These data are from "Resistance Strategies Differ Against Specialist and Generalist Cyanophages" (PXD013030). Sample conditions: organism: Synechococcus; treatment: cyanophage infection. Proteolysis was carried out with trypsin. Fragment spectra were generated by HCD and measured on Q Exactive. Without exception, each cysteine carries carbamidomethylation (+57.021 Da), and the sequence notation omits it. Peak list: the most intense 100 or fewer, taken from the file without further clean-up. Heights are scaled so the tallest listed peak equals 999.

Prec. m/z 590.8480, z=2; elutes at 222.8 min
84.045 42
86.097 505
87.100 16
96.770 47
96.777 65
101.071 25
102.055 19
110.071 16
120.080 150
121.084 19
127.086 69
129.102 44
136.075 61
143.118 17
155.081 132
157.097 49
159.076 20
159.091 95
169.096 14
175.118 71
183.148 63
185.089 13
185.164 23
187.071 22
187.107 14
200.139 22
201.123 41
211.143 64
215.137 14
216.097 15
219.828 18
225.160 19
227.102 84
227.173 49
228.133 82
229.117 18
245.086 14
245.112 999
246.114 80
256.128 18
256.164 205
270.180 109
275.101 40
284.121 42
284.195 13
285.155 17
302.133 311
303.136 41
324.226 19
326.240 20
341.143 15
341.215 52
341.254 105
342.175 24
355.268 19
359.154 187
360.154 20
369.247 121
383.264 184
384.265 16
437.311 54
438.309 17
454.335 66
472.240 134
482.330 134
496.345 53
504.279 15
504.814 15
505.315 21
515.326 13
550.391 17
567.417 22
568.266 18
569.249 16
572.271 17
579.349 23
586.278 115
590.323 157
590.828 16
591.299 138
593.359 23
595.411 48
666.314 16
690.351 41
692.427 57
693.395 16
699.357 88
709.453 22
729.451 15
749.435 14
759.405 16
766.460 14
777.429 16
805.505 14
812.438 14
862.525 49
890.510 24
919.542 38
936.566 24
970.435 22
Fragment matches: 245.112 y(2), 302.133 y(3), 359.154 y(4), 472.240 y(5), 586.278 y(6), 699.357 y(7), 812.438 y(8), 157.097 b(2), 256.164 b(3), 369.247 b(4), 482.330 b(5), 595.411 b(6), 709.453 b(7), 227.102 y(2)-18, 284.121 y(3)-18, 341.143 y(4)-18, 568.266 y(6)-18, 569.249 y(6)-17, 692.427 b(7)-17, 805.505 b(8)-17, 862.525 b(9)-17, 919.542 b(10)-17, 129.102 a(2), 341.254 a(4), 454.335 a(5), 567.417 a(6), 127.086 internal GP-28, 155.081 internal GP, 200.139 internal LN-28, 227.173 internal LL, 228.133 internal LN, 270.180 internal GVL, 285.155 internal NLG, 326.240 internal VLL, 341.215 internal LLN, 342.175 internal NLGG, 383.264 internal GVLL, 84.045 E-18 immonium, 86.097 L/I immonium, 102.055 E immonium, 87.100 L/I immonium 13C, 246.114 y(2) 13C, 303.136 y(3) 13C, 360.154 y(4) 13C, 384.265 internal GVLL 13C
Candidate sequences:
1. VGVLLLNLGGPE 0.99
PTMs: none | Elemental formula: C54H93N13O16 | Error: -4.1 ppm | Explained intensity: 71% | Cleavages seen: 9 of 11 | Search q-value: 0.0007 | Termini: one end was not made by the enzyme | Order not fixed by the main ion series: V1-G2, P11-E12